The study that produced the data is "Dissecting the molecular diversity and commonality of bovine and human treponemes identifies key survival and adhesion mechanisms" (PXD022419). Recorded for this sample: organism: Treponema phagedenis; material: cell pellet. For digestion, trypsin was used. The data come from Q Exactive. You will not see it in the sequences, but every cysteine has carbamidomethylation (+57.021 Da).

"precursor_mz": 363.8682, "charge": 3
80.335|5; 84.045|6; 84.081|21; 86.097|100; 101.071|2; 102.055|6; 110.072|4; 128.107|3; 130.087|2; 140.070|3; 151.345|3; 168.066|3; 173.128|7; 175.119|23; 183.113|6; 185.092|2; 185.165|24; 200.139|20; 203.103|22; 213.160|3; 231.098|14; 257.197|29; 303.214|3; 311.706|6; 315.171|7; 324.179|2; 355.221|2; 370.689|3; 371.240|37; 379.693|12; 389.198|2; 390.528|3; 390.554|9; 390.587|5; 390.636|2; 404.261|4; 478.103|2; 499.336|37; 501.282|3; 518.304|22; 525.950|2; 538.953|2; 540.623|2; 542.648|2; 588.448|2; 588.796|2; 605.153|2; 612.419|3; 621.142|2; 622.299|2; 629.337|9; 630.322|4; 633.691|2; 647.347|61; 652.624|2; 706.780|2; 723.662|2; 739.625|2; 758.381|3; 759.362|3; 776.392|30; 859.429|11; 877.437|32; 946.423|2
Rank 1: IVTEENTKR
Confidence in the match: 99%
Chemical formula: C45H80N14O17
Mass error: +0.2 ppm
Source protein: DedA family protein (FUT82_05445, A0A0B7GYY3)
Observed mass: 1088.583 Da
What each peak is: {"84.05": "Imm-E-H2O", "84.08": "Imm-K-NH3", "86.10": "Imm-L/I", "102.06": "Imm-E", "175.12": "y1", "185.17": "a2", "203.10": "internal TE-CO", "213.16": "b2", "231.10": "internal TE", "303.21": "y2", "315.17": "y5-H2O++", "324.18": "y5++", "379.69": "y6-H2O++", "404.26": "y3", "501.28": "y4-NH3", "518.30": "y4", "629.34": "y5-H2O", "630.32": "y5-NH3", "647.35": "y5", "758.38": "y6-H2O", "759.36": "y6-NH3", "776.39": "y6", "859.43": "y7-H2O", "877.44": "y7"}